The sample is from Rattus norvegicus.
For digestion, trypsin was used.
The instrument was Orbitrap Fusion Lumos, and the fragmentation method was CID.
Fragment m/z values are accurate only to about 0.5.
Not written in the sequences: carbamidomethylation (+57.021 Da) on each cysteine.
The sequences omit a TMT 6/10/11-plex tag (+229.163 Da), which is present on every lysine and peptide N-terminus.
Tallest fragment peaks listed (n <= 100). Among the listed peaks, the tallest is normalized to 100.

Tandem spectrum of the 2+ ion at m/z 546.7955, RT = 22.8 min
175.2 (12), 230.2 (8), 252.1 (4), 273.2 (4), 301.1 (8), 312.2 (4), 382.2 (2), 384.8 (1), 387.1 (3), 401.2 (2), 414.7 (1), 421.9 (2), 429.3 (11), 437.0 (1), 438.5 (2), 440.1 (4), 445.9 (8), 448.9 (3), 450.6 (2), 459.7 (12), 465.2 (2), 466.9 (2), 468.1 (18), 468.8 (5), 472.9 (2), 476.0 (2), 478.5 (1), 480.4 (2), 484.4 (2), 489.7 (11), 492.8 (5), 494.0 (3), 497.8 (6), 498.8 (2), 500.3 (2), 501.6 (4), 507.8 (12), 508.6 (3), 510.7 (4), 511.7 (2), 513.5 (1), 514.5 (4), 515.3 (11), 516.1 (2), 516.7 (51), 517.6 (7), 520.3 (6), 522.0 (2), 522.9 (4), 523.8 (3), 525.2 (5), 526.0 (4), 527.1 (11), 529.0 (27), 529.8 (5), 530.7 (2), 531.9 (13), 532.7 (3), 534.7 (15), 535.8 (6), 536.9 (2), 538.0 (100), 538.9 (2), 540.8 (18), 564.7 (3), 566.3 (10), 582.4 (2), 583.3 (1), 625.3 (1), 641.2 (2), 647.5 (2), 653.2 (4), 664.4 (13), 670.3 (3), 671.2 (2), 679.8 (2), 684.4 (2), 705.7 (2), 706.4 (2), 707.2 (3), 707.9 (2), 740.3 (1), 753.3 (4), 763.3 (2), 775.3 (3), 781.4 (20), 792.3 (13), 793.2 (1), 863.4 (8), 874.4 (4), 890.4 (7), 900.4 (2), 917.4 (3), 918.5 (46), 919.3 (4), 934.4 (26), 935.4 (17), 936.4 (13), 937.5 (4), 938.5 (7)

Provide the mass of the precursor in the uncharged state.
It is 1091.576 Da, since (m/z − 1.00728) × 2 gives that value.

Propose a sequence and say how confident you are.
AQHSQHR, confident

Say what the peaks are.
175.2 = y1, 312.2 = y2, 440.1 = y3, 527.1 = y4, 664.4 = y5, 792.3 = y6, 301.1 = b1, 429.3 = b2, 566.3 = b3, 781.4 = b5, 918.5 = b6, 273.2 = a1, 538.0 = precursor-H2O²⁺, 793.2 = y6+i, 919.3 = b6+i

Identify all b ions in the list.
b1, b2, b3, b5 and b6.

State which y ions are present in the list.
y1, y2, y3, y4, y5 and y6.

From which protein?
Glutamate dehydrogenase 1, mitochondrial (Glud1, P10860), residues 137 to 143.